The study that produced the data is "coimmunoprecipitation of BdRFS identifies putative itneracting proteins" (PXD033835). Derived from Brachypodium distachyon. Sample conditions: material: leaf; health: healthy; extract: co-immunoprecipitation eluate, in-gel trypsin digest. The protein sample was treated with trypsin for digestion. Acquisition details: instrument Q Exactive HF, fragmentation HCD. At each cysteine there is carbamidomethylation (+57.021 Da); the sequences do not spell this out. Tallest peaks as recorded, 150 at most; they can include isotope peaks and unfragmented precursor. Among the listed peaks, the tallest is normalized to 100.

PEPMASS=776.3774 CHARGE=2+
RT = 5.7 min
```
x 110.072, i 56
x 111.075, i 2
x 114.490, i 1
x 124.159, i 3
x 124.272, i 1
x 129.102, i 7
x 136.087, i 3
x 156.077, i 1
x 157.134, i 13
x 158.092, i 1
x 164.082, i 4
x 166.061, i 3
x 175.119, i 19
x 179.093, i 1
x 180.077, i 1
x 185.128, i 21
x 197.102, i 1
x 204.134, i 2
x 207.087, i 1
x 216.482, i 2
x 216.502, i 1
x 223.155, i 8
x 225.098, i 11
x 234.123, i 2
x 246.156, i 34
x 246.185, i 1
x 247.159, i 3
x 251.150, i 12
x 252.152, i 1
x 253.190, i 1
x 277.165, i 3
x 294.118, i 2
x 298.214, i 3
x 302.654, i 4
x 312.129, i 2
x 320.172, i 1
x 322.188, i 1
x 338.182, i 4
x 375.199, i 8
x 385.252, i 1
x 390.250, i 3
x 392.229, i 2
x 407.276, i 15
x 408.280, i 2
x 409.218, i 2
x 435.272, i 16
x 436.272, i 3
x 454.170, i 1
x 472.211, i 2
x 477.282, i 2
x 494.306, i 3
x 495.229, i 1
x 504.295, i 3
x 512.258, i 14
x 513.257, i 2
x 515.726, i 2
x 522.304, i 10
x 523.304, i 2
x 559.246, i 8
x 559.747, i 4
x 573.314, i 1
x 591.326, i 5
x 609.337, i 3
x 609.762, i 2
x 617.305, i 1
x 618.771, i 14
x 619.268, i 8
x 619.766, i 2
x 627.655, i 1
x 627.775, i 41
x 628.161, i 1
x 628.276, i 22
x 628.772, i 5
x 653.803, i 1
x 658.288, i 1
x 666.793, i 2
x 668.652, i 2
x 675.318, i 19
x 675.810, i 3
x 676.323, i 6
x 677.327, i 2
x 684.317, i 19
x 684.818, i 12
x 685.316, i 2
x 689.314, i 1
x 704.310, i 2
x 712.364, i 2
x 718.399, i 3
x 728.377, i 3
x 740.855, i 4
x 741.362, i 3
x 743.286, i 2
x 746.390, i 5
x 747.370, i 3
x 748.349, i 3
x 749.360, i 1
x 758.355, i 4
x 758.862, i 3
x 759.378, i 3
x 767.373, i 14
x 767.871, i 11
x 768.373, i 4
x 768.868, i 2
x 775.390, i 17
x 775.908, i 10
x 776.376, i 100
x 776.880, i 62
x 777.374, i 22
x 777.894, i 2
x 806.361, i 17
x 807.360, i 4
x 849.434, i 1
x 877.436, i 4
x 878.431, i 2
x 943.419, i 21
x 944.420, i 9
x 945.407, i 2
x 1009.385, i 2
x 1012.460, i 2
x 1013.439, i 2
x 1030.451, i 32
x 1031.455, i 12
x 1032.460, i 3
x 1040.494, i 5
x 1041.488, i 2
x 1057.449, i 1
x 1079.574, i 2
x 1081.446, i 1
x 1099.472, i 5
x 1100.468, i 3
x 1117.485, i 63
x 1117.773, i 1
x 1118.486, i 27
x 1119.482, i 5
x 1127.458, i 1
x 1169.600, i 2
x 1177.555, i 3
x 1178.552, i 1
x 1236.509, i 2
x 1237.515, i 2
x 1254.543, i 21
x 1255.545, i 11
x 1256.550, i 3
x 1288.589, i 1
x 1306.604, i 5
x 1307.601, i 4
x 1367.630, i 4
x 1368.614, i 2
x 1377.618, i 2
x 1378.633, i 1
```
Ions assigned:
ion	m/z
y1	175.119
y2	246.156
y3	375.199
y4	512.258
y5	675.318
y6	806.361
y7	943.419
y7²⁺	472.211
y8	1030.451
y8²⁺	515.726
y9	1117.485
y9²⁺	559.246
y10	1254.543
y10²⁺	627.775
y11	1367.630
y11²⁺	684.317
y12²⁺	740.855
b2	185.128
b3	298.214
b4	435.272
b5	522.304
b6	609.337
b7	746.390
b8	877.436
b9	1040.494
b10	1177.555
b11	1306.604
b11²⁺	653.803
b12²⁺	689.314
y1-NH3	158.092
y4-NH3	495.229
y5-NH3	658.288
y9-H2O	1099.472
y10-NH3	1237.515
y10-H2O²⁺	618.771
y11-NH3²⁺	675.810
b5-H2O	504.295
b6-H2O	591.326
b7-H2O	728.377
b11-H2O	1288.589
a2	157.134
a4	407.276
a5	494.306
a7	718.399
a8	849.434
parent-H2O²⁺	767.373
parent²⁺	776.376
internal-HS-CO	197.102
internal-HS-H2O	207.087
internal-LH-CO	223.155
internal-HS	225.098
internal-LH	251.150
internal-HSS-H2O	294.118
internal-HSS	312.129
internal-LHS-H2O	320.172
internal-LHS	338.182
imm. H	110.072
imm. H iso1	111.075
y2 iso1	247.159
internal-LH iso1	252.152
a4 iso1	408.280
b4 iso1	436.272
y4 iso1	513.257
b5 iso1	523.304
y9²⁺ iso1	559.747
y10-H2O²⁺ iso1	619.268
y10-H2O²⁺ iso2	619.766
y10²⁺ iso1	628.276
y10²⁺ iso2	628.772
y5 iso1	676.323
y5 iso2	677.327
y11²⁺ iso1	684.818
y11²⁺ iso2	685.316
y12²⁺ iso1	741.362
parent-H2O²⁺ iso1	767.871
parent-H2O²⁺ iso2	768.373
parent-H2O²⁺ iso3	768.868
parent²⁺ iso1	776.880
y6 iso1	807.360
y7 iso1	944.420
y8 iso1	1031.455
y8 iso2	1032.460
b9 iso1	1041.488
y9-H2O iso1	1100.468
y9 iso1	1118.486
y9 iso2	1119.482
b10 iso1	1178.552
y10 iso1	1255.545
y10 iso2	1256.550
b11 iso1	1307.601
Candidate peptides: {"ALLHSSHMYHEAR": "99%"}
Molecular formula: C67H102N22O19S
Error: -0.6 ppm
Matched intensity: 85%
Bonds covered: 12 of 12
Organism: Brachypodium distachyon
Observed mass: 1550.740 Da